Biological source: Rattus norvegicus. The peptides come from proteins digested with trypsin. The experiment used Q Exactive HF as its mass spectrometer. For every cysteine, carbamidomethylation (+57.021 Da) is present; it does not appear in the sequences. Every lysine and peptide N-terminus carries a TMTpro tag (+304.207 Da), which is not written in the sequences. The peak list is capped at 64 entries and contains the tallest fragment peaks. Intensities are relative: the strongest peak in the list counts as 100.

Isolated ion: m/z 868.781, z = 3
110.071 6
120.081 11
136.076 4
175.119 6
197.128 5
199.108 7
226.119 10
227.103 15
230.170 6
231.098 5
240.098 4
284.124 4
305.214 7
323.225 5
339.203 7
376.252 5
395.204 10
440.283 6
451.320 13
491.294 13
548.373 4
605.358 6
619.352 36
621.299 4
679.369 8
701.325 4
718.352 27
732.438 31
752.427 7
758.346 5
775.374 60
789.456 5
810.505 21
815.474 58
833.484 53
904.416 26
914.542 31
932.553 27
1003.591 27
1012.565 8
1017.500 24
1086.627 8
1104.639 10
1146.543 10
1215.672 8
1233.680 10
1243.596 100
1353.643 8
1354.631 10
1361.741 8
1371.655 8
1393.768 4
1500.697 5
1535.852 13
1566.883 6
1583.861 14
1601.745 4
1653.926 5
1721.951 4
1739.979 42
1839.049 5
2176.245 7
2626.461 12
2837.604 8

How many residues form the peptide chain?
20 amino acid residues.

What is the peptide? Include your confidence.
1) WQLTVATEQPELEGPPEGYR (prob. 0.99)

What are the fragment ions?
1243.596 y11+, 775.374 y7+, 815.474 b4-H2O+, 833.484 b4+, 619.352 b2+, 732.438 b3+, 914.542 b5-H2O+, 718.352 y6+, 932.553 b5+, 1003.591 b6+, 904.416 y8+, 1017.500 y9+, 227.103 internal-PE, 491.294 b1+, 1146.543 y10+, 1354.631 y12-NH3+, 1233.680 b8+, 395.204 y3+, 1104.639 b7+, 226.119 internal-QP, 1371.655 y12+, 1353.643 y12-H2O+, 1361.741 b9+, 1215.672 b8-H2O+, 1086.627 b7-H2O+, 199.108 internal-PE-CO, 305.214 intact tag, 175.119 y1+, 231.098 internal-TE, 758.346 y7-NH3+, 1500.697 y13+, 701.325 y6-NH3+, 136.076 imm. Y, 284.124 internal-EGP, 1601.745 y14+, 621.299 y5+

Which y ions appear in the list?
y1, y3, y5, y6, y7, y8, y9, y10, y11, y12, y13 and y14.

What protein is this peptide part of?
Nucleolar RNA helicase 2 (Ddx21, Q3B8Q1), residues 699 to 718 (not unique: other genes encoding it, 1).

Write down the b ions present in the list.
b1, b2, b3, b4, b5, b6, b7, b8 and b9.

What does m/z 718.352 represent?
Ion: y6+. m/z: 718.352. Corresponds to the last 6 residues (PPEGYR), charge 1+.